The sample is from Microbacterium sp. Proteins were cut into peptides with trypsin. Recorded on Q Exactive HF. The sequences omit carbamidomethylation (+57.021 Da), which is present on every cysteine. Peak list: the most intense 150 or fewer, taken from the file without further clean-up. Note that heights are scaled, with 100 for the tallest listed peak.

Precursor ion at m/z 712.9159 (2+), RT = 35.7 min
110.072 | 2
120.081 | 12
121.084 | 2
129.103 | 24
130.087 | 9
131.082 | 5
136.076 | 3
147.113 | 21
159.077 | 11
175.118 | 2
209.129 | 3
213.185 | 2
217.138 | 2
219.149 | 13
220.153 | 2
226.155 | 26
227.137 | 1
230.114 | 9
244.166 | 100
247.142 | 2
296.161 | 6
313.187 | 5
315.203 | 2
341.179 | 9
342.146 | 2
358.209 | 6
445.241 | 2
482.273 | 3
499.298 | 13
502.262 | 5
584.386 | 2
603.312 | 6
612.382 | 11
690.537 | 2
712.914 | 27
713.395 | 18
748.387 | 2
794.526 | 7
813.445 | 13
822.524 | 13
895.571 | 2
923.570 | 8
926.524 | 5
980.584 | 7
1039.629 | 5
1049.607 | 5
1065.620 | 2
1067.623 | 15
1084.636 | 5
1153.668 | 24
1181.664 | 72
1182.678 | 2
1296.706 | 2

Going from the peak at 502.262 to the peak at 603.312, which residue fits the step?
They sit 101.050 apart, and that matches threonine (T) (residue mass 101.048).

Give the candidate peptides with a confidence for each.
SAAIRIPITGSNPK
Probability: 99%

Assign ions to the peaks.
[(129.103, "y1-H2O"), (130.087, "y1-NH3"), (131.082, "a2"), (147.113, "y1"), (159.077, "b2"), (226.155, "y2-H2O"), (227.137, "y2-NH3"), (230.114, "b3"), (244.166, "y2"), (341.179, "y3-NH3"), (358.209, "y3"), (445.241, "y4"), (482.273, "b5-NH3"), (499.298, "b5"), (502.262, "y5"), (584.386, "a6"), (603.312, "y6"), (612.382, "b6"), (712.914, "prec++"), (794.526, "a8"), (813.445, "y8"), (822.524, "b8"), (895.571, "a9"), (923.570, "b9"), (926.524, "y9"), (980.584, "b10"), (1039.629, "a11"), (1049.607, "b11-H2O"), (1067.623, "b11"), (1153.668, "a12"), (1181.664, "b12")]

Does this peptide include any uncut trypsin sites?
1, namely after R5.

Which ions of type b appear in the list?
b2, b3, b5, b6, b8, b9, b10, b11 and b12.